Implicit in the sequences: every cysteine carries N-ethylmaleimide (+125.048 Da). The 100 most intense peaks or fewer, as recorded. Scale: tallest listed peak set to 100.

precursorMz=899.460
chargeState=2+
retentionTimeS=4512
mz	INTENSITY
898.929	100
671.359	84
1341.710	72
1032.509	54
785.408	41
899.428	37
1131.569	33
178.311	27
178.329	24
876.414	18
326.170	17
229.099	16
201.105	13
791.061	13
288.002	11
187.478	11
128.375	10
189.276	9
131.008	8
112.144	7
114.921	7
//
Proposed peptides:
- DIPMPLVSSGVENGNLR [fairly confident]
Intensity explained: 54%; Precursor neutral mass: 1796.905 Da; Stretches of unproven order: D1-I2, P5-L6, S8-R17
Peak identities: 671.359: y13 2+, 1341.710: y13, 1032.509: y10, 785.408: y15 2+, 1131.569: y11, 326.170: b3, 229.099: PM internal, 201.105: PM-CO internal

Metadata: The study's record names Yarrowia lipolytica and Rhodotorula toruloides. The sample: strain: IFO0880; material: cells; method: label-free data-dependent acquisition, Orbitrap Fusion Lumos. Digestion protease: trypsin. How were the ions fragmented? By HCD.